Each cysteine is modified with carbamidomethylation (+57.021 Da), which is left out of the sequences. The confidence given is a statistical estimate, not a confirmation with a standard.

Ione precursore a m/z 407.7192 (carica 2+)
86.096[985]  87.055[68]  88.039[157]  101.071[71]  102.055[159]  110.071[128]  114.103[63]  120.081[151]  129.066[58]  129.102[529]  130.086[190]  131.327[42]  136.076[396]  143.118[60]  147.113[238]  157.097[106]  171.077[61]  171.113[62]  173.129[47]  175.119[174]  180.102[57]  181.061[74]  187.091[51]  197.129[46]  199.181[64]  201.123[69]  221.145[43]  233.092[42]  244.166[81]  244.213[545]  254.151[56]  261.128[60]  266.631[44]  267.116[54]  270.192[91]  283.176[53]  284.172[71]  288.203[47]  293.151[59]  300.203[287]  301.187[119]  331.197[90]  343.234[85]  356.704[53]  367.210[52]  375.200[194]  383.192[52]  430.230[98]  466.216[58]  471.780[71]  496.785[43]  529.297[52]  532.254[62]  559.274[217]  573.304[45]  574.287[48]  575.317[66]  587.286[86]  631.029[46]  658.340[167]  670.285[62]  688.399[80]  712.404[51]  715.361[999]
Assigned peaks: y1 = 147.113; y2 = 244.166; y3 = 301.187; y4 = 430.230; y5 = 559.274; y6 = 658.340; y7 = 715.361; b2 = 157.097; y1-NH3 = 130.086; y3-H2O = 283.176; a2 = 129.102; imm E = 102.055
Likeliest peptide: VGVEEGPK (confidence 0.99)
Mods: none
Elemental formula: C35H59N9O13
Theoretical neutral mass: 813.4232 Da
Precursor error: +0.8 ppm
Backbone bonds with an ion: 7 of 7
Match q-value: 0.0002
Source protein: Arginase (ARG, C4LSS0)
Residues: 20-27
Precursor neutral mass: 813.424 Da

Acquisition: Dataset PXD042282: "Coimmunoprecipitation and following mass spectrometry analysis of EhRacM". Sample: Entamoeba histolytica HM-1:IMSS. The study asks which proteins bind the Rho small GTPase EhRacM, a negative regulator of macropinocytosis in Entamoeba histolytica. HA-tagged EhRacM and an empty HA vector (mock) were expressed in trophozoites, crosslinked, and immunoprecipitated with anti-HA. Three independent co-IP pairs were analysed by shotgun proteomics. Experimental condition: strain: HM-1:IMSS; material: trophozoites; genotype: empty vector (pEhEx-HA mock); treatment: DSP crosslinking; medium: BIS medium; extract: anti-HA co-immunoprecipitation eluate. Protein cleavage by trypsin. Recorded on Orbitrap Fusion Lumos.